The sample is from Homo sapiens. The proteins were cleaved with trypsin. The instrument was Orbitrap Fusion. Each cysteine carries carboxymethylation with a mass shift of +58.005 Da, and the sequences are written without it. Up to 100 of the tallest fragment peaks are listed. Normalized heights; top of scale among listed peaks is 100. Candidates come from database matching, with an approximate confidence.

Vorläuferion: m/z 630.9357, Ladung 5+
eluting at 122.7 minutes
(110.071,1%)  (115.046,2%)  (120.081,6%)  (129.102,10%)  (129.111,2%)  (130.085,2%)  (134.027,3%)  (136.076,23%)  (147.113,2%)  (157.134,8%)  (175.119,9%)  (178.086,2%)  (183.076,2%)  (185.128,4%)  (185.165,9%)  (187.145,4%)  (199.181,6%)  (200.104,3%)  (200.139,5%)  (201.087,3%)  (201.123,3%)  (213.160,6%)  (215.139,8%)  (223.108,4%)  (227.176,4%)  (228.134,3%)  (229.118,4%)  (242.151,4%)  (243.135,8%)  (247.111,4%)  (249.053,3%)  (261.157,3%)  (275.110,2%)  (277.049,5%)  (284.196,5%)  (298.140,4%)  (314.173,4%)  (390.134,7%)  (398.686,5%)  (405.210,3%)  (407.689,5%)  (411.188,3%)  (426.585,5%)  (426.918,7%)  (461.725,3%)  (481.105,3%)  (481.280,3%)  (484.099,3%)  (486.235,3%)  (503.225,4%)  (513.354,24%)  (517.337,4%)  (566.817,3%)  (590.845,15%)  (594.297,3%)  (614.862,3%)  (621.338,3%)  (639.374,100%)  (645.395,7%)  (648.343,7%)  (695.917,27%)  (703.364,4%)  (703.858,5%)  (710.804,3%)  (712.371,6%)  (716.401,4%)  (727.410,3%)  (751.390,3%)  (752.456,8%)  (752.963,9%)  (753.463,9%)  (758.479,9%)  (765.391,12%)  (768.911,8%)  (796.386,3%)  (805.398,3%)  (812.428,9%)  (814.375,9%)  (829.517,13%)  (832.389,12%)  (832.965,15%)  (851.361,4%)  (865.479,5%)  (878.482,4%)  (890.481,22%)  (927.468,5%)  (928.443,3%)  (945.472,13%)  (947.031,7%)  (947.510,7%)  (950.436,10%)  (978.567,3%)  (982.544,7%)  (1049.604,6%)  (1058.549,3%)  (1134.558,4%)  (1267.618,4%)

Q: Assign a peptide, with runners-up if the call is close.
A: KDGNASGTTLLEALDCILPPTRPTDKPLR [confident]

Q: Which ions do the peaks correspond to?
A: 157.13 = int. AL-CO, 175.12 = y1, 183.08 = int. EA-H2O, 185.13 = int. AL, 187.15 = int. TL-CO, 199.18 = int. LL-CO, 201.09 = int. EA, 201.12 = int. LD-CO, 215.14 = int. TL, 227.18 = int. LL, 229.12 = int. LD, 243.14 = int. LE, 247.11 = int. CI-CO, 249.05 = int. DC-CO, 275.11 = int. CI, 277.05 = int. DC, 314.17 = int. LEA, 390.13 = int. LDC, 407.69 = b9-H2O++, 426.59 = y11+++, 426.92 = y11+++ isotope, 486.24 = b5, 513.35 = y4, 590.85 = y10++, 594.30 = b12++, 639.37 = y11++, 695.92 = y12++, 752.46 = y13++, 752.96 = y13++ isotope, 753.46 = y13++ 2nd isotope, 814.38 = b9-H2O, 832.39 = b9, 832.97 = y14++, 890.48 = y15++, 927.47 = b10-H2O, 928.44 = b10-NH3, 945.47 = b10, 947.03 = y16++, 982.54 = y17++, 1058.55 = b11

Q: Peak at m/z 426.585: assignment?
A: m/z 426.585 is assigned as y11+++, that is, the last 11 residues (PPTRPTDKPLR), charge 3+.

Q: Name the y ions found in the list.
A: y1, y4, y10, y11, y12, y13, y14, y15, y16 and y17.

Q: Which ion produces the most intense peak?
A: The peak at m/z 639.374 comes from y11++, that is, the last 11 residues (PPTRPTDKPLR), charge 2+.